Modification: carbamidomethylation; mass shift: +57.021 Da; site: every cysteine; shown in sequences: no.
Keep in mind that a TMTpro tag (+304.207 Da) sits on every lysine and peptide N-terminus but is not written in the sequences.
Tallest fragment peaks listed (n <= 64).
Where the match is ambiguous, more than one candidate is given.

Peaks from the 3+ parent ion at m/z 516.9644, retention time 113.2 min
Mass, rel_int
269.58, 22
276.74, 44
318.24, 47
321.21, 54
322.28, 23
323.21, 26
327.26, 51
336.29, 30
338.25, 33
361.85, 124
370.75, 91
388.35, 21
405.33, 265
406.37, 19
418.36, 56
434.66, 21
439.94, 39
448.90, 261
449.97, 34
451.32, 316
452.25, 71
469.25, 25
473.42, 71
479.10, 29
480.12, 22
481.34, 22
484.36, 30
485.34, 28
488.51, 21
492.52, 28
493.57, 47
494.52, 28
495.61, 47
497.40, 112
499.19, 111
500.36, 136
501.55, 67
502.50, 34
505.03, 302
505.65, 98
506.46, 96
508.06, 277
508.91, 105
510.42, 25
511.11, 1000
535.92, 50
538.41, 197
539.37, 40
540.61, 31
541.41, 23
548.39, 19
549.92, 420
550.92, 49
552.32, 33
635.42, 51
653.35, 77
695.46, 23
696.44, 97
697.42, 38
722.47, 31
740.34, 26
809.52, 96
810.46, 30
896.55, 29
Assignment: IYDLSDSK (prob. 99%)
Cleavages seen: 6 of 7 | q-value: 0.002 | Protein match: Testis-expressed protein 2 (TEX2, Q8IWB9) | Position in protein: 608-615 | Protein's organism: Homo sapiens | Precursor neutral mass: 1547.871 Da | Order not shown by the fragments: Y2-D3
Fragment matches:
  451.32 y1
  538.41 y2
  653.35 y3
  370.75 y4++
  418.36 b1
  696.44 b3
  809.52 b4
  405.33 b4++
  896.55 b5
  448.90 b5++
  549.92 b7++
  635.42 y3-H2O
  361.85 y4-H2O++
  497.40 b6-H2O++
  511.11 prec-H2O+++
  452.25 y1 isotope
  539.37 y2 isotope
  697.42 b3 isotope
  810.46 b4 isotope

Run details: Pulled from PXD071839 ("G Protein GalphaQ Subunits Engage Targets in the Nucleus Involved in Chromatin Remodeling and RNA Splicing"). The sample analysed here came from Homo sapiens. Proteolysis was carried out with trypsin. Fragment spectra were generated by CID and measured on Orbitrap Fusion. Fragment masses are of low resolution, good to about 0.5 m/z.